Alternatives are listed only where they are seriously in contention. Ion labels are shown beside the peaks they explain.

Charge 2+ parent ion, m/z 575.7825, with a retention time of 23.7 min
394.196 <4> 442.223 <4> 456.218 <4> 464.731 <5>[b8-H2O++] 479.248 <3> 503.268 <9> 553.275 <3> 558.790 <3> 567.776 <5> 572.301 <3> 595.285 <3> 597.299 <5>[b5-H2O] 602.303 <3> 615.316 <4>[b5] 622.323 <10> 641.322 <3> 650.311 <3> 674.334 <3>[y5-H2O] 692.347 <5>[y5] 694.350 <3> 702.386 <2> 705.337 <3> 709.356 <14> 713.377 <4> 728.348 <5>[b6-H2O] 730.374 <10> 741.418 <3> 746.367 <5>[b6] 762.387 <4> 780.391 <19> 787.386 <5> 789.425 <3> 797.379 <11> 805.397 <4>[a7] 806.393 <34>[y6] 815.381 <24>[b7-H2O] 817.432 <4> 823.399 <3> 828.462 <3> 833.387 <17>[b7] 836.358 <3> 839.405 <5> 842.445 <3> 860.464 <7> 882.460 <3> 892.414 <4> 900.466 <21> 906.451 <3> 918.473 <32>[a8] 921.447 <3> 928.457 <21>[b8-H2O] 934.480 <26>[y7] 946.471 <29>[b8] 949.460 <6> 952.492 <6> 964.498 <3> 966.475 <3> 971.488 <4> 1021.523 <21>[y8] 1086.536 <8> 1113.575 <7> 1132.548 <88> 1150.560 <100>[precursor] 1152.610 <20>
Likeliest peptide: ESKNRMSLW
Probability: 99%
Runners-up: nothing close
PTMs: none | Calculated monoisotopic mass: 1149.5601 Da | Precursor error: -8.4 ppm | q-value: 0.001 | Protein: Rho GTPase-activating protein 28 (ARHGAP28, Q9P2N2) | Taxon: Homo sapiens
Apparently also in the isolation window: GEWASGGVRSF (2+), giving 622.323 -> y6, 709.356 -> y7, 780.391 -> y8, 966.475 -> y9

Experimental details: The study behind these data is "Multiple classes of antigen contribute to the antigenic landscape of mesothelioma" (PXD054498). The sample originates from Homo sapiens. Experimental condition: material: pleural effusion cells; clinical group: epithelioid malignant pleural mesothelioma; extract: HLA class I peptides (W6/32 immunoprecipitation). Was there a digestion step? No, the peptides were measured without protease treatment. Source instrument: Bruker Daltonics timsTOF series.